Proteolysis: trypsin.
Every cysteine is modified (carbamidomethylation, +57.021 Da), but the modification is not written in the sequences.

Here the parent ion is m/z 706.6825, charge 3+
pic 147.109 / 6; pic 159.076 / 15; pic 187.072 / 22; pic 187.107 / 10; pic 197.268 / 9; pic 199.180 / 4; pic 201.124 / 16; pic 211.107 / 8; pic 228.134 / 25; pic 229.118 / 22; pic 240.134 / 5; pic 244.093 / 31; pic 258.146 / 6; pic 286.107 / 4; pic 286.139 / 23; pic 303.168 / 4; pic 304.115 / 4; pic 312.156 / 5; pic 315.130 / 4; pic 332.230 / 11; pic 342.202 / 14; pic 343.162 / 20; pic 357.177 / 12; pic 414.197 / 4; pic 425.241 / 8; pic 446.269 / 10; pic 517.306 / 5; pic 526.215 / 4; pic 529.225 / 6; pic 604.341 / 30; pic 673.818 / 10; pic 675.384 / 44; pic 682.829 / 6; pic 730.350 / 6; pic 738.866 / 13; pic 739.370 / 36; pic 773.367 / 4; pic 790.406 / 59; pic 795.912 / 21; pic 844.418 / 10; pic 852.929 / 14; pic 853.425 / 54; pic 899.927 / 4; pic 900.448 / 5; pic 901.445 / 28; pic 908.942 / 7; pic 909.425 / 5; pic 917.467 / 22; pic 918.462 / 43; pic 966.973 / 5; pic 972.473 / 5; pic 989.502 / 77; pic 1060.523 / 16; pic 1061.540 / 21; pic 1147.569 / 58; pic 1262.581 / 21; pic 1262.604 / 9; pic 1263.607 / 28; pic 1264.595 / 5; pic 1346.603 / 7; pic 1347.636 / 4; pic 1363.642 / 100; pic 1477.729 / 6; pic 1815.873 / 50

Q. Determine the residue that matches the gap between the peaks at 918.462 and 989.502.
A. Taking the difference yields 71.040, in agreement with alanine (A), residue mass 71.037.

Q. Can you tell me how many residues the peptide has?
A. Its length is 21 residues.

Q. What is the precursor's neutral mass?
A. 2117.026 Da, the result of (m/z minus 1.00728) times 3.

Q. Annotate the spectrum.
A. a2 (159.076), b2 (187.072), internal-DL-CO (201.124), internal-VQ (228.134), internal-DL (229.118), internal-QD (244.093), a3 (258.146), b3 (286.139), internal-TDS (304.115), internal-AQD (315.130), y3 (332.230), internal-DLL (342.202), internal-DVQ (343.162), internal-QDL (357.177), b4 (414.197), y4 (446.269), y5 (517.306), b5 (529.225), y6 (604.341), y14-NH3^2 (673.818), y7 (675.384), y15-NH3^2 (730.350), y15^2 (738.866), y8 (790.406), y17-NH3^2 (844.418), y17^2 (852.929), y9-H2O (900.448), y9-NH3 (901.445), y9 (918.462), y10-NH3 (972.473), y10 (989.502), y12 (1147.569), y13 (1262.604), y14-NH3 (1346.603), y14 (1363.642), y18-NH3 (1815.873)

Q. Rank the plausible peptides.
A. ADVQDLLTDSAAQDASANGKK (very high)